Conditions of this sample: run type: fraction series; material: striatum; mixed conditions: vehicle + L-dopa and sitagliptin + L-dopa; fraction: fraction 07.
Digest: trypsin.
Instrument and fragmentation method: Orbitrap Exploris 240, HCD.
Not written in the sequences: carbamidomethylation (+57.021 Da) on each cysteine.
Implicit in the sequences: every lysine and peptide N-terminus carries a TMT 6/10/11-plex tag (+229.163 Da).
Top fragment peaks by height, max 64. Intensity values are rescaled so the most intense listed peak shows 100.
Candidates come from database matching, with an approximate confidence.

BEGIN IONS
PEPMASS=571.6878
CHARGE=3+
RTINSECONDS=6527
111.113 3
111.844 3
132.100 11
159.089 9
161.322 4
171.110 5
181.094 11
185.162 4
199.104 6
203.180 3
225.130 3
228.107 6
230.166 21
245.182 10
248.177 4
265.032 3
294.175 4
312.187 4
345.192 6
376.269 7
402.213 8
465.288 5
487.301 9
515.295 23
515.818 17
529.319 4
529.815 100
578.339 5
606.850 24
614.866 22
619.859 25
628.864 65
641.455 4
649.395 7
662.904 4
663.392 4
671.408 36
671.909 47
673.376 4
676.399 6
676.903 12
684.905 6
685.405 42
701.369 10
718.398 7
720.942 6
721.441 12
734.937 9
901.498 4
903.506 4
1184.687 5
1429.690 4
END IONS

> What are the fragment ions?
132.100: y1 +L, 245.182: y2 +I, 345.192: b1 +D, 402.213: b2 +G, 515.295: b3 +I, 701.369: b4 +W, 529.815: b5++ +K, 578.339: b6++ +P, 628.864: b7++ +T, 685.405: b8++ +L, 734.937: b9++ +V, 619.859: b7-H2O++, 676.399: b8-H2O++, 487.301: a3, 673.376: a4, 171.110: GI internal, 181.094: PT-H2O internal, 199.104: PT internal, 294.175: PTL-H2O internal, 312.187: PTL internal, 159.089: immonium W, 230.166: tag ion

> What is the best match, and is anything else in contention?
{"DGIWKPTLVIL": "near certain"}

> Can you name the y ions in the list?
y1 and y2.

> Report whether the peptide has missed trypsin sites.
No missed sites.

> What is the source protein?
Actin-related protein 2/3 complex subunit 1A (Arpc1a, Q9R0Q6), residues 83 to 93; number of other genes with the same peptide: 1.

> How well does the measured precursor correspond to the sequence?
Using the theoretical m/z of 571.6954, one obtains an error of -13.2 ppm.